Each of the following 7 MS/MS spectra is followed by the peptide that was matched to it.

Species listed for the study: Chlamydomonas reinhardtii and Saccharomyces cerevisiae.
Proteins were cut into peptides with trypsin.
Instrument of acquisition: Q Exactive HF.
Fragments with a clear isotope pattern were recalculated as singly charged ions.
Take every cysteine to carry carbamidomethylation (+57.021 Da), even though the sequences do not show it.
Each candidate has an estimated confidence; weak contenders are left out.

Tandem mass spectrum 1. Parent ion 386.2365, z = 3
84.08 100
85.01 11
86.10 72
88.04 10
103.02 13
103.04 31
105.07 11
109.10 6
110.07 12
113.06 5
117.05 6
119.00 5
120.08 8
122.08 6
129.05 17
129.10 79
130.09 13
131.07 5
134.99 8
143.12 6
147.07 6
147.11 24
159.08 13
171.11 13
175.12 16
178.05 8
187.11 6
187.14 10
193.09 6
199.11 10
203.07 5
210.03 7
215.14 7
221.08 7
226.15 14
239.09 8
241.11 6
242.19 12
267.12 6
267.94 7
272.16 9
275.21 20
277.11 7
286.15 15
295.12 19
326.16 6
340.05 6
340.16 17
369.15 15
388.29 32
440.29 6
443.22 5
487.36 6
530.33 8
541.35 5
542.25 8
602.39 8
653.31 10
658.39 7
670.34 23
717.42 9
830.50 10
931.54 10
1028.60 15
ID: KPTLDDVLKK (prob. 99%)
Bond coverage: 9 of 9
From protein: Very-long-chain enoyl-CoA reductase (TSC13, Q99190)
Species: Saccharomyces cerevisiae
Peak assignments:
m/z 84.08: K-NH3 immonium
m/z 129.10: y1-H2O
m/z 86.10: L/I immonium
m/z 388.29: y3
m/z 147.11: y1
m/z 670.34: b6
m/z 275.21: y2
m/z 1028.60: y9
m/z 226.15: b2
m/z 130.09: y1-NH3
m/z 830.50: y7
m/z 931.54: y8
m/z 653.31: b6-NH3
m/z 88.04: D immonium
m/z 717.42: y6
m/z 542.25: internal PTLDD
m/z 602.39: y5
m/z 440.29: b4
m/z 487.36: y4

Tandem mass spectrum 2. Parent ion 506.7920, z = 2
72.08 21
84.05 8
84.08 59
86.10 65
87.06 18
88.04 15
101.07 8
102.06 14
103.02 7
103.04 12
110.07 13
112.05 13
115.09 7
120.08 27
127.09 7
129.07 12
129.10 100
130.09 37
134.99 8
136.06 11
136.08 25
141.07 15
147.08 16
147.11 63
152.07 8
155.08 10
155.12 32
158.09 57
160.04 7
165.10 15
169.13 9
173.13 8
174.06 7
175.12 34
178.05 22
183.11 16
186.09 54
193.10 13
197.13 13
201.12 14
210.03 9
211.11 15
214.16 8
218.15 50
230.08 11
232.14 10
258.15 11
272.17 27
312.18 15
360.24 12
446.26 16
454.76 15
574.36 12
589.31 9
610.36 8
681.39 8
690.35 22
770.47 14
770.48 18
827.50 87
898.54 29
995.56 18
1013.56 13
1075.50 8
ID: NAGPVKVEAK (prob. 99%)
Bond coverage: 7 of 9
From protein: Vacuolar transporter chaperone 3 complex subunit 3 (VTC3, Q02725)
Species: Saccharomyces cerevisiae
Peak assignments:
m/z 129.10: y1-H2O
m/z 827.50: y8
m/z 147.11: y1
m/z 84.08: K-NH3 immonium
m/z 158.09: a2
m/z 186.09: b2
m/z 218.15: y2
m/z 130.09: y1-NH3
m/z 898.54: y9
m/z 72.08: V immonium
m/z 770.48: y7
m/z 87.06: a1
m/z 446.26: y4
m/z 201.12: y2-NH3
m/z 102.06: E immonium
m/z 574.36: y5
m/z 84.05: E-H2O immonium

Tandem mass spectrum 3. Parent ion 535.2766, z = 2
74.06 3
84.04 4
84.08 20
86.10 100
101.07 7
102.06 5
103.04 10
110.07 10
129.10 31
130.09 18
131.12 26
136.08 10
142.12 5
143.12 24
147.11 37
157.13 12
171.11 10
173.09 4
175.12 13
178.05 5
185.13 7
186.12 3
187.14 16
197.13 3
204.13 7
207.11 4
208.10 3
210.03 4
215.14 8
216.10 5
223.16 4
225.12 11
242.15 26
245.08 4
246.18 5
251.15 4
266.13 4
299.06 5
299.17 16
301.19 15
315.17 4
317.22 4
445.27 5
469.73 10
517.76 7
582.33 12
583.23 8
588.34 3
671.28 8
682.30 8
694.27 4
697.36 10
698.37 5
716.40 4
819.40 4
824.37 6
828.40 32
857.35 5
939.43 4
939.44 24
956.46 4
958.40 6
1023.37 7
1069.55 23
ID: LQMDHQAVK (prob. 99%)
Bond coverage: 8 of 8
From protein: 5'-3' exoribonuclease 1 (XRN1, P22147)
Species: Saccharomyces cerevisiae
Peak assignments:
m/z 86.10: L/I immonium
m/z 147.11: y1
m/z 828.40: y7
m/z 129.10: y1-H2O
m/z 242.15: b2
m/z 939.44: y8-NH3
m/z 143.12: internal AV-CO
m/z 1069.55: precursor
m/z 84.08: K-NH3 immonium
m/z 130.09: y1-NH3
m/z 299.17: internal QAV
m/z 582.33: y5
m/z 225.12: b2-NH3
m/z 110.07: H immonium
m/z 171.11: internal AV
m/z 697.36: y6
m/z 469.73: y8-H2O^2
m/z 101.07: Q immonium
m/z 824.37: b7
m/z 246.18: y2
m/z 445.27: y4
m/z 956.46: y8
m/z 317.22: y3
m/z 266.13: internal HQ
m/z 84.04: Q-NH3 immonium

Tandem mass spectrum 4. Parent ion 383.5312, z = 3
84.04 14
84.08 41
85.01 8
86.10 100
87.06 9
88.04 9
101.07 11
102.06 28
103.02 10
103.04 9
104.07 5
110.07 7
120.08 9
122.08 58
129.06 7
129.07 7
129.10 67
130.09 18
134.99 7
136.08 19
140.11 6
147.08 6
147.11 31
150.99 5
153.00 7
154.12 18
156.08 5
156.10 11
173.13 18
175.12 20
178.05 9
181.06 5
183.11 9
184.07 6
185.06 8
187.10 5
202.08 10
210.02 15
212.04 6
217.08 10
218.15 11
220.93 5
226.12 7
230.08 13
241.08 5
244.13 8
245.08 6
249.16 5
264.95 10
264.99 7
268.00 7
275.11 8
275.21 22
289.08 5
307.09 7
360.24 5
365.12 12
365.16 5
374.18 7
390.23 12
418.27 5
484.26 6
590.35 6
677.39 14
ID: INDESSIDKK (prob. 99%)
Bond coverage: 5 of 9
From protein: Nucleoporin NUP188 (NUP188, P52593)
Species: Saccharomyces cerevisiae
Peak assignments:
m/z 86.10: L/I immonium
m/z 129.10: y1-H2O
m/z 84.08: K-NH3 immonium
m/z 147.11: y1
m/z 102.06: E immonium
m/z 275.21: y2
m/z 130.09: y1-NH3
m/z 677.39: y6
m/z 84.04: E-H2O immonium
m/z 390.23: y3
m/z 88.04: D immonium
m/z 87.06: N immonium
m/z 590.35: y5

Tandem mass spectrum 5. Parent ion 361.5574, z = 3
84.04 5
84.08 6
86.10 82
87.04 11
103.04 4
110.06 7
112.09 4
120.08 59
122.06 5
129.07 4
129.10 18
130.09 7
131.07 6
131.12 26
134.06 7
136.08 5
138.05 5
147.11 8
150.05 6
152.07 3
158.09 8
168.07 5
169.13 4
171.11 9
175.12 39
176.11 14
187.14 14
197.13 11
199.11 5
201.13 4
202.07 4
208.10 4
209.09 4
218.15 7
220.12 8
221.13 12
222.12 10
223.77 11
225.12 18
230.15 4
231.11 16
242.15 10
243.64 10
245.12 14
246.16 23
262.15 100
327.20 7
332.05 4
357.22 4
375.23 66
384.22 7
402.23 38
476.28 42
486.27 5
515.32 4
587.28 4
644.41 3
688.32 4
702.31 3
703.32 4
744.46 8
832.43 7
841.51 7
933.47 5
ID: LQPTKIPSAK (prob. 99%)
Bond coverage: 6 of 9
From protein: C-4 methylsterol oxidase ERG25 (ERG25, P53045)
Species: Saccharomyces cerevisiae
Peak assignments:
m/z 86.10: L/I immonium
m/z 476.28: y9-H2O^2
m/z 402.23: y4
m/z 129.10: y1-H2O
m/z 225.12: b2-NH3
m/z 242.15: b2
m/z 147.11: y1
m/z 744.46: y7
m/z 130.09: y1-NH3
m/z 384.22: y4-H2O
m/z 218.15: y2
m/z 327.20: internal PTK
m/z 841.51: y8
m/z 84.08: K-NH3 immonium
m/z 84.04: Q-NH3 immonium
m/z 515.32: y5
m/z 201.13: y2-NH3

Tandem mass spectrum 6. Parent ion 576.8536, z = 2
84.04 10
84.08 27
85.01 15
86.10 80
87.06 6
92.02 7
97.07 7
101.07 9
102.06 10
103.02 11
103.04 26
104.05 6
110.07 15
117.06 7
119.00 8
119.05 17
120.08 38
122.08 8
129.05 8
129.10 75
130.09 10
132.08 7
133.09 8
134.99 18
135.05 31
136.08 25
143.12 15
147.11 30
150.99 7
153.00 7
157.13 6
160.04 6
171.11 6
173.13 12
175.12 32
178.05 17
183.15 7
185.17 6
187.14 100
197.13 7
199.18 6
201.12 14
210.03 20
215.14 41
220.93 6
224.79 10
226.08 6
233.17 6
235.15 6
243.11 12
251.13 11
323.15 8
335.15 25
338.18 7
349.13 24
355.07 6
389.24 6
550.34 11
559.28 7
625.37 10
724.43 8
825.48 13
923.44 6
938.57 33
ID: TIITVHVIEK (prob. 99%)
Bond coverage: 6 of 9
From protein: rRNA biogenesis protein RRP5 (RRP5, Q05022)
Species: Saccharomyces cerevisiae
Peak assignments:
m/z 187.14: a2
m/z 86.10: L/I immonium
m/z 129.10: y1-H2O
m/z 215.14: b2
m/z 938.57: y8
m/z 147.11: y1
m/z 84.08: K-NH3 immonium
m/z 110.07: H immonium
m/z 825.48: y7
m/z 130.09: y1-NH3
m/z 625.37: y5
m/z 84.04: E-H2O immonium
m/z 102.06: E immonium
m/z 724.43: y6
m/z 197.13: b2-H2O
m/z 338.18: internal TVH
m/z 389.24: y3

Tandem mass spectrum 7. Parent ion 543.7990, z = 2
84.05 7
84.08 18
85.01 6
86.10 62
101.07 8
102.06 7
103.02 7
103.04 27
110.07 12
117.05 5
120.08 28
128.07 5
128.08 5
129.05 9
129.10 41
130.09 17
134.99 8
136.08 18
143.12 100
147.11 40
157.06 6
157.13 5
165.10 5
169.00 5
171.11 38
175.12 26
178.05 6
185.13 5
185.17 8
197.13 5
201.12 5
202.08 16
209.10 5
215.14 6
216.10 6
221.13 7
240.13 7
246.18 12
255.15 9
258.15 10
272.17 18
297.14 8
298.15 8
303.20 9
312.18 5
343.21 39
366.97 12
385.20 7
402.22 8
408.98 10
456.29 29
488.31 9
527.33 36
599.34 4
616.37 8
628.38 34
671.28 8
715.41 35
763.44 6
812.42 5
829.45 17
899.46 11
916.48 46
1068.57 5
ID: GISNSTAIAPR (prob. 99%)
Bond coverage: 9 of 10
From protein: Protein EAP1 (EAP1, P36041)
Species: Saccharomyces cerevisiae
Peak assignments:
m/z 143.12: a2
m/z 86.10: L/I immonium
m/z 916.48: y9
m/z 343.21: y3
m/z 171.11: b2
m/z 527.33: y5
m/z 715.41: y7
m/z 628.38: y6
m/z 456.29: y4
m/z 175.12: y1
m/z 272.17: y2
m/z 829.45: y8
m/z 202.08: internal SN
m/z 899.46: y9-NH3
m/z 258.15: b3
m/z 255.15: y2-NH3
m/z 240.13: b3-H2O
m/z 157.13: internal AI-CO
m/z 201.12: internal IS
m/z 185.13: internal AI
m/z 812.42: y8-NH3